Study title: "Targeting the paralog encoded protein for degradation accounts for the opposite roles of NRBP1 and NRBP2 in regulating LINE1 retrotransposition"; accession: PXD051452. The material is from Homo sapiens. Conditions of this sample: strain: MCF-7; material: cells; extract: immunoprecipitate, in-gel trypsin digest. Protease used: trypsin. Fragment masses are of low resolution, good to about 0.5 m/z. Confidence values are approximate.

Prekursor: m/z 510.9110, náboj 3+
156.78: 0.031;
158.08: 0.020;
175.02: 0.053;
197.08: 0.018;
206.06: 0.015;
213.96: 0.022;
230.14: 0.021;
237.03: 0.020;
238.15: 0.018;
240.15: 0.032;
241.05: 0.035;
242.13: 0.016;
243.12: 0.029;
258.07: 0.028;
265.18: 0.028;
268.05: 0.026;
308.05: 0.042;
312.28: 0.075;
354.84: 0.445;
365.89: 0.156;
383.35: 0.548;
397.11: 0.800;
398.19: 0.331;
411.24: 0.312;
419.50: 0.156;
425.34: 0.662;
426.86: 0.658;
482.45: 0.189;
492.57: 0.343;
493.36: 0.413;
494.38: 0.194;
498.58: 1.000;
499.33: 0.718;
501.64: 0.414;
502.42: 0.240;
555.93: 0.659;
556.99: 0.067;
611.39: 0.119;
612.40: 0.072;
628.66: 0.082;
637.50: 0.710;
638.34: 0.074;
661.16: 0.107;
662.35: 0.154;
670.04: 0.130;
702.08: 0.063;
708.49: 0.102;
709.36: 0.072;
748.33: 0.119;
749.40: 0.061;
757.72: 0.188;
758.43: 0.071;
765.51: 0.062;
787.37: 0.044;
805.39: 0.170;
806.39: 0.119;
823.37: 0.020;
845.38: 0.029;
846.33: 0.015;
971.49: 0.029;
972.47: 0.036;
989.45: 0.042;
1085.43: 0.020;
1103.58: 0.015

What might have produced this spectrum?
1. QEYDE[Methyl]SGPSIVHR (fairly high, 90%)

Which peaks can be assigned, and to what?
498.58 (y9++), 637.50 (y11++), 425.34 (y11+++), 555.93 (y10++), 426.86 (y8++), 383.35 (y7++), 354.84 (y6++), 411.24 (y3), 805.39 (b7-H2O), 662.35 (b5-NH3), 670.04 (b12-H2O++), 611.39 (y5), 748.33 (b6-H2O or y7-NH3), 661.16 (b5-H2O), 708.49 (y6), 628.66 (y11-H2O++ or y11-NH3++), 312.28 (y2), 702.08 (y12++), 765.51 (y7), 175.02 (y1), 989.45 (b9-H2O), 241.05 (b2-NH3), 240.15 (b2-H2O), 156.78 (y2++), 258.07 (b2), 230.14 (a2), 237.03 (y6+++), 823.37 (b7)

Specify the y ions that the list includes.
y1, y2, y3, y5, y6, y7, y8, y9, y10, y11 and y12.

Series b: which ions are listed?
b2 and b7.

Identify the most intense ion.
The identity of the m/z 498.58 peak is y9++: the last 9 residues (ESGPSIVHR), charge 2+.